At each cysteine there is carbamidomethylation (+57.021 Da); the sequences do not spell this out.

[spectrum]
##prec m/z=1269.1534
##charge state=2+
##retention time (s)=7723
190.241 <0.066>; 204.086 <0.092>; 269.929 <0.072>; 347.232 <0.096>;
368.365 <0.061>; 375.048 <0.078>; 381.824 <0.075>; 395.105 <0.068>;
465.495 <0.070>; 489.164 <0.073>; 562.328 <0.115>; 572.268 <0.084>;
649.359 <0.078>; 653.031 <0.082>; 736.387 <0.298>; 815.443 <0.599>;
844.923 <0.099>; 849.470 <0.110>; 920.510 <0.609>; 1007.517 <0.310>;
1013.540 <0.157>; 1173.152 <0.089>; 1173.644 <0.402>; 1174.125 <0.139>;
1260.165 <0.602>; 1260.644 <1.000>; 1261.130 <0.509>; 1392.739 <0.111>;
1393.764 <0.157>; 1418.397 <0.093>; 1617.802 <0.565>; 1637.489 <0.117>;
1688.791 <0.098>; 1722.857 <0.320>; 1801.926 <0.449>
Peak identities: {"347.232": "y3", "562.328": "y5", "649.359": "y6", "736.387": "y7", "815.443": "b7", "844.923": "b16++", "849.470": "y8", "920.510": "y9", "1260.165": "precursor-H2O++", "1260.644": "precursor-NH3++", "1617.802": "b15", "1722.857": "y17", "1801.926": "b17"}
Top hit: VLFRPSDATNSSNLDALSSNTSLK (0.90)
Formula: C107H177N31O40; Calculated mass: 2536.2769 Da; Protein: ER membrane protein complex subunit 5 (Mmgt1, Q8K273); Species: Mus musculus; Order not shown by the fragments: V1-D7, A8-D15, N20-T21, S22-K24

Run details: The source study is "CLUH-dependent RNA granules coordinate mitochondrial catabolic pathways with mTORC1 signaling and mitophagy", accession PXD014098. The analysed material came from Mus musculus. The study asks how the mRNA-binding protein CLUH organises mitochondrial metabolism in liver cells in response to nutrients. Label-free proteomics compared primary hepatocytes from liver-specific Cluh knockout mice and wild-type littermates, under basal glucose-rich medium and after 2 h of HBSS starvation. Experimental condition: material: primary hepatocytes; genotype: liver-specific Cluh knockout. Proteolysis: trypsin. The measurements used Q Exactive as the mass spectrometer and HCD for fragmentation.